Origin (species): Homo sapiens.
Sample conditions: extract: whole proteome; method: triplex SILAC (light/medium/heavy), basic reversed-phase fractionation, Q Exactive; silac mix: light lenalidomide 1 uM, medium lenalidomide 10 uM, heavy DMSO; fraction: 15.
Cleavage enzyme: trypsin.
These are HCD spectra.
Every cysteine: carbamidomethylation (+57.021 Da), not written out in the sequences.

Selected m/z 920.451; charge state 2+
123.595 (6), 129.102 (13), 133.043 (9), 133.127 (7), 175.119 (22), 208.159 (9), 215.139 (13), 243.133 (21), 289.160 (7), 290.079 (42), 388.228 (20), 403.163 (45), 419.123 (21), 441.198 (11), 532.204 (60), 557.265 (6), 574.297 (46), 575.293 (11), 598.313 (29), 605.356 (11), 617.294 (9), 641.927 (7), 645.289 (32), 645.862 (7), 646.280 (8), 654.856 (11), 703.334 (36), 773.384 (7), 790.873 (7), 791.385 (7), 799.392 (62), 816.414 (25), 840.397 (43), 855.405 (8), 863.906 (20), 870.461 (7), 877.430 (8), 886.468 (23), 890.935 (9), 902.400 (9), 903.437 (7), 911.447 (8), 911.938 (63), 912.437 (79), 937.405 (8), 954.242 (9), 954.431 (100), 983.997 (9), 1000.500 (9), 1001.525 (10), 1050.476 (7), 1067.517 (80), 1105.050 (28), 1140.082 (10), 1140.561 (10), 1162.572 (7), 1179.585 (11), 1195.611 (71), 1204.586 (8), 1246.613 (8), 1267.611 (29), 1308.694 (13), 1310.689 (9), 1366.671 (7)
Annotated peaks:
  175.119 y1 +R
  289.160 y2 +N
  388.228 y3 +V
  574.297 y5 +GE
  703.334 y6 +E
  840.397 y7 +H
  954.431 y8 +N
  1067.517 y9 +I
  1195.611 y10 +K
  598.313 y10++
  1308.694 y11 +I
  654.856 y11++
  799.392 y13++ +CE
  863.906 y14++ +E
  243.133 b2 +IE
  403.163 b3 +C
  532.204 b4 +E
  645.289 b5 +I
  773.384 b6 +K
  886.468 b7 +I
  1000.500 b8 +N
  557.265 y5-NH3
  937.405 y8-NH3
  790.873 y13-NH3++
  855.405 y14-NH3++
  215.139 a2
  617.294 a5
  911.447 precursor-H2O++
  911.938 precursor-NH3++
  290.079 internal EC
  419.123 internal ECE
  133.043 imm C(cam)
  912.437 precursor-NH3++ iso1
Best hit: IECEIKINHEGEVNR (confident, 99%)
Monoisotopic mass: 1838.8945 Da
Intensity explained: 76%
From protein: Histone-binding protein RBBP7 (RBBP7, Q16576)
Protein's organism: Homo sapiens
Order not shown by the fragments: G11-E12